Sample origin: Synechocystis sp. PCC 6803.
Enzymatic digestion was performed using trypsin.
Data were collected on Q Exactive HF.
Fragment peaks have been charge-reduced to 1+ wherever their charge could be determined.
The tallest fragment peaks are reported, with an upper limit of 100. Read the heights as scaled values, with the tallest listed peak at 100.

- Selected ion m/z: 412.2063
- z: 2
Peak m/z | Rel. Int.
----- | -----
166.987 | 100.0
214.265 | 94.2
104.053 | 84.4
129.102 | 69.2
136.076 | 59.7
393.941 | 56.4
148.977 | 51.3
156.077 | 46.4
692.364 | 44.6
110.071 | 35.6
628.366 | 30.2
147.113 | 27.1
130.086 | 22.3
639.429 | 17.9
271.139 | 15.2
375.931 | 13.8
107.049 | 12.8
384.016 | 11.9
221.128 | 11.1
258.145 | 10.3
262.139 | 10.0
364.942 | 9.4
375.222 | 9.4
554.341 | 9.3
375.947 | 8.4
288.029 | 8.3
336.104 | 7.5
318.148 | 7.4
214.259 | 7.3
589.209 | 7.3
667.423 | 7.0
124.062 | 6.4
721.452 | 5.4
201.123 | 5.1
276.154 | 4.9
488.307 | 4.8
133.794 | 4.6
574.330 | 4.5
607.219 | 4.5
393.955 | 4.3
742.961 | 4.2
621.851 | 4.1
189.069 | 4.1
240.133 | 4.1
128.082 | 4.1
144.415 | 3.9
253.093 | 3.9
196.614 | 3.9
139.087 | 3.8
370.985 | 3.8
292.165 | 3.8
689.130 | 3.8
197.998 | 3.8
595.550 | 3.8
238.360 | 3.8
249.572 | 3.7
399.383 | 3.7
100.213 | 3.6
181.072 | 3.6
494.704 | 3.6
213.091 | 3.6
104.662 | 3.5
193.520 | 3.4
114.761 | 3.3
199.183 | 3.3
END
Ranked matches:
1. MGM(ox)LVEK (99%)
Formula: C34H62N8O11S2
Theoretical neutral mass: 822.3979 Da
Precursor error: +0.1 ppm
Explained intensity: 31%
Protein's organism: Synechocystis sp.
What each peak is: imm(M) = 104.053, y1-18 = 129.102, y1-17 = 130.086, y1 = 147.113, b2 = 189.069, y2-18 = 258.145, y2 = 276.154, GM(ox)L internal = 318.148, b3 = 336.104, y3 = 375.222, y4 = 488.307, y6-64 = 628.366, y6 = 692.364